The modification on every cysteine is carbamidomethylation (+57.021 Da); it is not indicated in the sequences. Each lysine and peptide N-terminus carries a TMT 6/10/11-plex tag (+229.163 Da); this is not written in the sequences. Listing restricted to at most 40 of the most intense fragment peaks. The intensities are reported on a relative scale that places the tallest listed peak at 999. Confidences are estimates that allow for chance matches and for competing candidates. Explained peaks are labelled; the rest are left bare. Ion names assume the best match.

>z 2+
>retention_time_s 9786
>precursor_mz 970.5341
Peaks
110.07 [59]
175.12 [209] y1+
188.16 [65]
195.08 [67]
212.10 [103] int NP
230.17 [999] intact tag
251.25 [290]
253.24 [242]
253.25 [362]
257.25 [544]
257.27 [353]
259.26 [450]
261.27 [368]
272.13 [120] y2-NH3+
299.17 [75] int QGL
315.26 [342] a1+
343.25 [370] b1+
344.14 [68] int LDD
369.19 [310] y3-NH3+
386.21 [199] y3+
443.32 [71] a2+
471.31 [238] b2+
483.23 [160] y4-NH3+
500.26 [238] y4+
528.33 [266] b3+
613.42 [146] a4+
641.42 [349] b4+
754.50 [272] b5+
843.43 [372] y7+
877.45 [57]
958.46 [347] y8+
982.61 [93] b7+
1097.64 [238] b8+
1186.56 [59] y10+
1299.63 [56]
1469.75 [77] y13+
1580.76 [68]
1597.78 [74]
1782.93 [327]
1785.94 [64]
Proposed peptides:
1. LQGLLLDDLTENPNR, probability 0.99
PTMs: only the fixed ones
Elemental formula: C81[13C]4H143N22[15N]O28
Theoretical neutral mass: 1939.0577 Da
Precursor error: -2.1 ppm
Explained intensity: 62%
Bonds covered: 10 of 14
From protein: Uncharacterized protein (MGAL_10B007456, A0A8B6G980)
Protein positions: 190-204
Protein's organism: Mytilus galloprovincialis
Order not fixed by the main ion series: L6-D7, L9-E11, P13-N14

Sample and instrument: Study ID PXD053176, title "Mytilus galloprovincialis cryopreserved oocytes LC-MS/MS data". This one is from Mytilus galloprovincialis. Sample details: material: oocytes; multiplexed conditions: seawater control, DMSO 1.5 M, ethylene glycol 1.5 M, each cryoprotectant with flash freezing or monitored slow freezing; fraction: 5. Protease for the digest: trypsin. The experiment used LTQ Orbitrap Elite as its mass spectrometer.